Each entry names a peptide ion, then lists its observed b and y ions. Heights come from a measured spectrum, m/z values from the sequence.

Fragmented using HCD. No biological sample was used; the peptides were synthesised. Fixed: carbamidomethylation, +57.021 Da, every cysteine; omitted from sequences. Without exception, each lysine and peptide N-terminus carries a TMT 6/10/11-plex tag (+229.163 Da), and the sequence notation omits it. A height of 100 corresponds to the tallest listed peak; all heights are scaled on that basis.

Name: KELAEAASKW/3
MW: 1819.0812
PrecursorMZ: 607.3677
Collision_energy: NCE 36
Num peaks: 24
205.0972 7 y1
294.2177 10 b1^2+
358.7390 82 b2^2+
415.2810 66 b3^2+
450.7996 46 b4^2+
515.3209 100 b5^2+
550.8394 60 b6^2+
562.3550 29 y2
586.3580 33 b7^2+
629.8740 18 b8^2+
649.3871 60 y3
716.4707 17 b2
720.4242 51 y4
791.4613 49 y5
829.5547 13 b3
900.5919 11 b4
920.5039 39 y6
991.5410 34 y7
1029.6345 20 b5
1100.6716 19 b6
1104.6251 18 y8
1171.7087 14 b7
1233.6677 11 y9
1258.7407 14 b8

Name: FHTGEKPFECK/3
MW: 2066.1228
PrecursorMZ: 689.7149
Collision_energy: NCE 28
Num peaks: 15
377.2386 45 b1
514.2975 27 b2
536.3064 18 y2
579.8372 100 b6^2+
615.3452 9 b3
633.8677 55 y6^2+
665.3490 18 y3
701.8978 18 b8^2+
726.8997 45 y8^2+
766.4191 36 b9^2+
777.4235 45 y9^2+
801.4092 27 b5
812.4174 9 y4
845.9530 64 y10^2+
909.4702 45 y5

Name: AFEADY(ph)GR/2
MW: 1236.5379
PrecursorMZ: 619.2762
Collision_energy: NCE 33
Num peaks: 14
175.1190 31 y1
232.1404 5 y2
301.2073 37 b1
448.2757 18 b2
475.1701 100 y3
577.3184 33 b3
590.1970 7 y4
648.3555 15 b4
661.2341 27 y5
763.3824 83 b5
790.2767 6 y6
937.3452 19 y7
1006.4120 9 b6
1063.4335 14 b7

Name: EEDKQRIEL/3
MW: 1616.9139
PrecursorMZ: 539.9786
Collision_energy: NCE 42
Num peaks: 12
132.1019 19 y1
261.1445 6 y2
359.2128 35 b1
480.7737 100 b4^2+
488.2554 39 b2
508.3267 71 y6^2+
530.3297 10 y4
544.8030 61 b5^2+
565.8402 10 y7^2+
603.2823 100 b3
630.3615 19 y8^2+
658.3882 6 y5

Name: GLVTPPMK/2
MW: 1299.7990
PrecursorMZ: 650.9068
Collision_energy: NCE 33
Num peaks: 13
287.1917 16 b1
351.2145 8 y4^2+
376.2757 20 y1
400.2757 47 b2
499.3441 57 b3
507.3162 3 y2
600.3918 77 b4
604.3690 18 y3
701.4218 100 y4
802.4694 25 y5
901.5378 8 y6
925.5378 2 b7
1014.6219 2 y7

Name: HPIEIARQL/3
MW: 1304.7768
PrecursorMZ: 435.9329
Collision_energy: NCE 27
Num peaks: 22
132.1019 2 y1
184.1182 5 b1^2+
232.6446 6 b2^2+
260.1605 1 y2
289.1866 17 b3^2+
300.6950 2 y5^2+
353.7079 38 b4^2+
367.2291 100 b1
410.2499 4 b5^2+
416.2616 6 y3
445.7685 2 b6^2+
464.2819 4 b2
470.2847 31 y8^2+
487.2987 30 y4
523.8190 2 b7^2+
577.3660 5 b3
587.8483 2 b8^2+
600.3828 32 y5
706.4086 7 b4
729.4254 80 y6
842.5094 7 y7
939.5622 2 y8

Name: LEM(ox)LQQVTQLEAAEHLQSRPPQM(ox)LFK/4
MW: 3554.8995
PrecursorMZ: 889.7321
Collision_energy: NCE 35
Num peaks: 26
343.2543 27 b1
376.2757 100 y1
472.2969 36 b2
523.3442 18 y2
553.3175 9 y7^2+
576.3257 27 y12^3+
619.3323 73 b3
643.0189 9 y14^3+
674.8841 27 y9^2+
732.4163 64 b4
738.9133 73 y10^2+
747.4068 18 y17^3+
795.4554 64 y11^2+
823.7756 18 y19^3+
860.4749 82 b5
863.9849 64 y12^2+
928.5062 45 y13^2+
964.0247 36 y14^2+
988.5335 73 b6
999.5433 55 y15^2+
1064.0646 45 y16^2+
1087.6019 73 b7
1120.6066 27 y17^2+
1184.6359 27 y18^2+
1235.1597 18 y19^2+
1316.7081 18 b9

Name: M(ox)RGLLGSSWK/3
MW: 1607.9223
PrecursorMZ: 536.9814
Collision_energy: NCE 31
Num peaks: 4
376.2757 100 y1
562.3550 67 y2
649.3871 67 y3
793.4406 67 y5

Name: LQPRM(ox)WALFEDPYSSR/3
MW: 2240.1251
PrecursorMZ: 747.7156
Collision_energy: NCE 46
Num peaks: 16
175.1190 22 y1
262.1510 4 y2
343.2543 23 b1
349.1830 5 y3
362.7370 8 b4^2+
471.3128 37 b2
512.2463 3 y4
564.8129 1 b7^2+
568.3656 2 b3
609.2991 100 y5
621.3549 1 b8^2+
724.3260 2 y6
853.3687 1 y7
1000.4371 1 y8
1113.5211 1 y9
1184.5582 1 y10

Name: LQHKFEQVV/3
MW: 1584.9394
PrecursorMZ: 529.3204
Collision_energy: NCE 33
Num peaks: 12
118.0863 8 y1
217.1547 14 y2
304.6895 14 b3^2+
343.2543 5 b1
345.2133 3 y3
471.3128 14 b2
483.3185 68 b4^2+
556.8527 27 b5^2+
608.3718 5 b3
621.3740 81 b6^2+
685.4033 100 b7^2+
734.9374 14 b8^2+

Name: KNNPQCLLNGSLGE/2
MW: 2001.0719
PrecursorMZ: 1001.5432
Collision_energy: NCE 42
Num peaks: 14
148.0604 17 y1
205.0819 36 y2
318.1660 7 y3
587.4281 55 b1
657.3737 71 b7^2+
701.4710 38 b2
713.9156 19 b8^2+
770.9371 17 b9^2+
799.4479 5 b10^2+
815.5140 100 b3
912.5667 7 b4
1040.6252 26 b5
1200.6560 12 b6
1313.7400 5 b7

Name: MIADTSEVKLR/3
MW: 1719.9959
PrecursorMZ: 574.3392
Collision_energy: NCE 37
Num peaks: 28
175.1190 35 y1
288.2030 5 y2
323.2341 3 y3^2+
361.2107 23 b1
372.7683 22 y4^2+
437.2896 3 y5^2+
474.2948 16 b2
480.8056 4 y6^2+
531.3295 100 y7^2+
545.3318 12 b3
588.8429 4 y8^2+
624.3615 13 y9^2+
645.4609 3 y3
660.3588 56 b4
680.9035 23 y10^2+
717.4073 20 b9^2+
744.5293 3 y4
761.4065 8 b5
773.9494 13 b10^2+
848.4385 5 b6
873.5719 2 y5
960.6039 3 y6
977.4811 9 b7
1061.6516 4 y7
1076.5496 2 b8
1176.6786 4 y8
1247.7157 6 y9
1360.7998 2 y10

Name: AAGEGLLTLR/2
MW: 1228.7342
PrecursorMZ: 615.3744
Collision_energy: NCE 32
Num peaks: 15
175.1190 100 y1
288.2030 26 y2
301.2073 45 b1
389.2507 6 y3
429.2659 6 b3
502.3347 6 y4
558.3085 39 b4
672.4403 45 y6
728.4140 79 b6
801.4828 7 y7
841.4981 56 b7
858.5043 30 y8
929.5414 55 y9
942.5458 50 b8
1055.6299 23 b9